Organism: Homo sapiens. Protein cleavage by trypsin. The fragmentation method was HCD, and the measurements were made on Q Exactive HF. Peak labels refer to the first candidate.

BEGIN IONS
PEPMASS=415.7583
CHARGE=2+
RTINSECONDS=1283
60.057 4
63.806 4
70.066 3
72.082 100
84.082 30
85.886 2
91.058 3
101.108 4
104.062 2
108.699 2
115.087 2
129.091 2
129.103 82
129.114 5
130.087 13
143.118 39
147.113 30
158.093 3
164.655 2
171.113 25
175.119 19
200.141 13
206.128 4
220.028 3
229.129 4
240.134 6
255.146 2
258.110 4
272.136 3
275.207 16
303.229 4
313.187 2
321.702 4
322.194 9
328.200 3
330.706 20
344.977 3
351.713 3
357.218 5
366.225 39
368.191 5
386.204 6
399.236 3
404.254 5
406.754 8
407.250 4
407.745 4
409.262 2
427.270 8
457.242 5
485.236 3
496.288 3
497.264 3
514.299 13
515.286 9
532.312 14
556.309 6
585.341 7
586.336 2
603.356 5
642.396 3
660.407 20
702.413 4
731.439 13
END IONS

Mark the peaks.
{"147.113": "y1+", "275.207": "y2+", "404.254": "y3+", "532.312": "y4+", "660.407": "y5+", "330.706": "y5++", "731.439": "y6+", "366.225": "y6++", "171.113": "b2+", "427.270": "b4+", "556.309": "b5+", "129.103": "y1-H2O+", "130.087": "y1-NH3+", "514.299": "y4-H2O+", "515.286": "y4-NH3+", "642.396": "y5-H2O+", "321.702": "y5-H2O++", "322.194": "y5-NH3++", "357.218": "y6-H2O++", "409.262": "b4-H2O+", "143.118": "a2+", "406.754": "precursor-H2O++", "407.250": "precursor-NH3++", "200.141": "internal-AK", "258.110": "internal-QE", "328.200": "internal-AKQ", "368.191": "internal-KQE-H2O", "386.204": "internal-KQE", "457.242": "internal-AKQE", "72.082": "imm. V", "84.082": "imm. K-NH3", "101.108": "imm. K"}

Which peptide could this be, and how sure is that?
VAKQEKK 0.99